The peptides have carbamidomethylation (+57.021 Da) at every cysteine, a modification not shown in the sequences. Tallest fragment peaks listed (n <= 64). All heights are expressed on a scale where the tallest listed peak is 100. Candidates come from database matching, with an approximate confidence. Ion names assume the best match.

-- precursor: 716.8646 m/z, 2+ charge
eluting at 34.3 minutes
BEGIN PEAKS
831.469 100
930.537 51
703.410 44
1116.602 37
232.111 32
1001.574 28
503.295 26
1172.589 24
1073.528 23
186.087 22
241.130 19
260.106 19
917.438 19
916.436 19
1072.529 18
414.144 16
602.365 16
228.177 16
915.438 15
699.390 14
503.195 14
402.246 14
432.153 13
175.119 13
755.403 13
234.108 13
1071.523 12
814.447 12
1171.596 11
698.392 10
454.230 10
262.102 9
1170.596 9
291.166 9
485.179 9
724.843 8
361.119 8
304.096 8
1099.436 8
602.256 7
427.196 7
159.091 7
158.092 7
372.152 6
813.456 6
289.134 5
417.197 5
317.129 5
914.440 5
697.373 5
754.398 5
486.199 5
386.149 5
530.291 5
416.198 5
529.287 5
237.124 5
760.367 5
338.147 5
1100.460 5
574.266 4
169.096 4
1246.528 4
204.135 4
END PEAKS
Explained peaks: 158.092 [a3+], 175.119 [y1+], 186.087 [b3+], 289.134 [a4+], 304.096 [GMD internal], 317.129 [b4+], 361.119 [GGMD internal], 402.246 [y4+], 414.144 [b5-H2O+], 432.153 [b5+], 485.179 [b6-H2O+], 503.195 [b6+], 503.295 [y5+], 574.266 [a7+], 602.256 [b7+], 602.365 [y6+], 703.410 [y7+], 813.456 [y8-H2O+], 814.447 [y8-NH3+], 831.469 [y8+], 930.537 [y9+], 1001.574 [y10+], 1116.602 [y11+]
Proposed peptides:
#1 AGGMDAVQTVTGGLR | firm
Mods: none; Precursor error: +0.4 ppm; Share of listed intensity explained: 52%; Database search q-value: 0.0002

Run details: Sample from Equus caballus. Sample details: material: seminal plasma. For digestion, trypsin was used. For these measurements the instrument was Q Exactive HF and fragmentation was done by HCD.